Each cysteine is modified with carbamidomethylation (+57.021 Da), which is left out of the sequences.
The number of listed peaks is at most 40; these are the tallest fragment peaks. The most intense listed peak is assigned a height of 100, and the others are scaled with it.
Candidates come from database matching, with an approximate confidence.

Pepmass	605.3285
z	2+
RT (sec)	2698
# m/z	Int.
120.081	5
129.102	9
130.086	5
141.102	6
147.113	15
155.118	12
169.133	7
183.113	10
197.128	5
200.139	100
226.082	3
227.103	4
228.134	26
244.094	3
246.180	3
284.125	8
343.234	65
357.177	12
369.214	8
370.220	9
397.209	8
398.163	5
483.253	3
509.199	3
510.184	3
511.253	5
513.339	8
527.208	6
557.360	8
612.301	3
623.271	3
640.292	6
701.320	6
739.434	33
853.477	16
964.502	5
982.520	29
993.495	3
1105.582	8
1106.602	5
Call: NIENPEGIPVK
Estimated confidence: confident
Molecular formula: C53H88N14O18
Error: +1.9 ppm
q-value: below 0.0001
Taxon: Homo sapiens
Stretches of unproven order: N1-I2, P5-E6, G7-I8
Peak assignments: 200.14 [a(2)], 343.23 [y(3)], 739.43 [y(7)], 982.52 [y(9)], 228.13 [b(2)], 853.48 [y(8)], 147.11 [y(1)], 357.18 [b(3)], 129.10 [y(1)-H2O], 370.22 [y(7)²⁺], 284.13 [internal-PEG], 513.34 [y(5)], 397.21 [internal-PEGI], 169.13 [internal-PV-CO], 130.09 [y(1)-NH3], 197.13 [internal-PV], 964.50 [y(9)-H2O], 227.10 [internal-PE], 244.09 [internal-EN], 246.18 [y(2)], 483.25 [y(9)-NH3²⁺], 226.08 [internal-EN-H2O]

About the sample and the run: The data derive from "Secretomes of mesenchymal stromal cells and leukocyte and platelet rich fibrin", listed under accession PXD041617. The sample under study is from Homo sapiens. The study compares the secreted proteome of human bone marrow mesenchymal stromal cells with that of leukocyte- and platelet-rich fibrin, an established growth-factor therapy, in the context of wound healing and regeneration. Conditioned media from three donors per group were analysed by label-free quantitative proteomics, with an additional pooled sample per group. Proteolysis: trypsin. Run on LTQ Orbitrap Elite, fragmented with HCD.